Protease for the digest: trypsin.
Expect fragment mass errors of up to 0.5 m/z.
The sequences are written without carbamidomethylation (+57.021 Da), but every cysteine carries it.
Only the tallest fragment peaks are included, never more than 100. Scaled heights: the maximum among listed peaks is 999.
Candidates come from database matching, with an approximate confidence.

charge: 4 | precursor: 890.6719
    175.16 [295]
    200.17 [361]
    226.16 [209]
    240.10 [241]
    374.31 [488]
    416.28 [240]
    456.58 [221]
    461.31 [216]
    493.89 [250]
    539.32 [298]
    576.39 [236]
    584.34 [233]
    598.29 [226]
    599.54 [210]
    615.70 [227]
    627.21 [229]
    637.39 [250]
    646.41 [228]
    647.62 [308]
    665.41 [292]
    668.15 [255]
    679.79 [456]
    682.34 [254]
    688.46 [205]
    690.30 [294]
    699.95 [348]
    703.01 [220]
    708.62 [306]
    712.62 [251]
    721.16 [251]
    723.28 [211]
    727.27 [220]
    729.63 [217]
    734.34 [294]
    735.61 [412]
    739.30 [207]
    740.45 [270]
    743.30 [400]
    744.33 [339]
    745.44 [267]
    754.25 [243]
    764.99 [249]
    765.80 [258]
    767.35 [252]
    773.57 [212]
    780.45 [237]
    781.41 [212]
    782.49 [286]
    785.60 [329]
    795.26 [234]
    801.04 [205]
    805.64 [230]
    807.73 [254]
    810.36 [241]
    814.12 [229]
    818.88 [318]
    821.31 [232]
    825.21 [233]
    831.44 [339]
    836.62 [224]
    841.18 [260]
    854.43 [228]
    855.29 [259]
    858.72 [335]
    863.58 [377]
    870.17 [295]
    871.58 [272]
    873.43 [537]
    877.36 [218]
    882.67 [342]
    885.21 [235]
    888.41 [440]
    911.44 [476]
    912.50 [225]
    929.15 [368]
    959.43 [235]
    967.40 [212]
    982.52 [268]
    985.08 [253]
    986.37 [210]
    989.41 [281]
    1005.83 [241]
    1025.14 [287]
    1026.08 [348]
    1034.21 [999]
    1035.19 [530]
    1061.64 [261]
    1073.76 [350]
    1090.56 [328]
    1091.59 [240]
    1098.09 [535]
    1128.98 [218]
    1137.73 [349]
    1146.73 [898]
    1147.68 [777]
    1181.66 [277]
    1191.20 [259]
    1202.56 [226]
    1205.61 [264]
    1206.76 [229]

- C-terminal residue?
  Arginine (R)

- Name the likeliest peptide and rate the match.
  DEKPIQAEAQASPGAPINQSGHQDTTGPGSTDAQR
ID confidence: 99%
Other possibilities: none

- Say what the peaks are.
  y1 (175.16), y3 (374.31), y8²⁺ (416.28), y7 (734.34), b22³⁺ (743.30), b7 (782.49), y8 (831.44), y9 (888.41), b8 (911.44), b8 13C (912.50), y18²⁺ (929.15), b9 (982.52), y10 (989.41), y20²⁺ (1034.21), y11 (1090.56), y11 13C (1091.59), y22²⁺ (1098.09), y23²⁺ (1146.73), b11 (1181.66), y12 (1205.61), y12 13C (1206.76)